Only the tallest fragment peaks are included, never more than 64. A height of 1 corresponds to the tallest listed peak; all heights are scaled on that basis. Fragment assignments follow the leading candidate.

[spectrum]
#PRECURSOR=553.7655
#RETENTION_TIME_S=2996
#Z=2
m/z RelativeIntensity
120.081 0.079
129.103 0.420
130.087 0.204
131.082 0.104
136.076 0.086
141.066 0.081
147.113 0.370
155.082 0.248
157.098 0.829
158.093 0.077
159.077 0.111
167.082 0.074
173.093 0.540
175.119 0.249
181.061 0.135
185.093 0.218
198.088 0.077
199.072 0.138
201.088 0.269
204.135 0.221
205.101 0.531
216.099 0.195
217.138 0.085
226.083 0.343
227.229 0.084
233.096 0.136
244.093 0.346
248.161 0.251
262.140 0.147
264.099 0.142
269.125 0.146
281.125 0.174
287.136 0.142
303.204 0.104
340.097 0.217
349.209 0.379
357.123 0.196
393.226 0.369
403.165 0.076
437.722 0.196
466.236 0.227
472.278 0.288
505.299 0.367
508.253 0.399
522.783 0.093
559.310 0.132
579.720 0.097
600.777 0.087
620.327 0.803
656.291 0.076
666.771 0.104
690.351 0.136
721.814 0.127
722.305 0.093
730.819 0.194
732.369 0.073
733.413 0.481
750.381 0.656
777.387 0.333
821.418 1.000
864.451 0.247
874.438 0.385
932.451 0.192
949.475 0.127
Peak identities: 147.113: y1 +K | 262.140: y2 +D | 472.278: y4 +PI | 559.310: y5 +S | 690.351: y6 +M | 777.387: y7 +S | 874.438: y8 +P | 437.722: y8^2 | 233.096: b2 +TM | 129.103: y1-H2O | 130.087: y1-NH3 | 205.101: a2
Peptide: TMPSMSPIDK
Certainty: 99%
Modifications: none; Elemental formula: C46H79N11O16S2; Precursor mass error: +1.5 ppm; Bond coverage: 7 of 9; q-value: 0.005; Residues whose order the peaks leave open: T1-M2, P7-I8
Another precursor seems to contribute: ASQAEIDAFR, 2+, precursor 554.28. Ions: 159.077: b2 | 175.119: y1 | 287.136: b3 | 393.226: y3 | 508.253: y4 | 750.381: y6 | 821.418: y7 | 949.475: y8

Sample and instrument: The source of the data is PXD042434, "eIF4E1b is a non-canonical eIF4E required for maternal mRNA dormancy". Sample from Danio rerio. Peptides were produced with trypsin as the protease. Fragment ions were generated by HCD.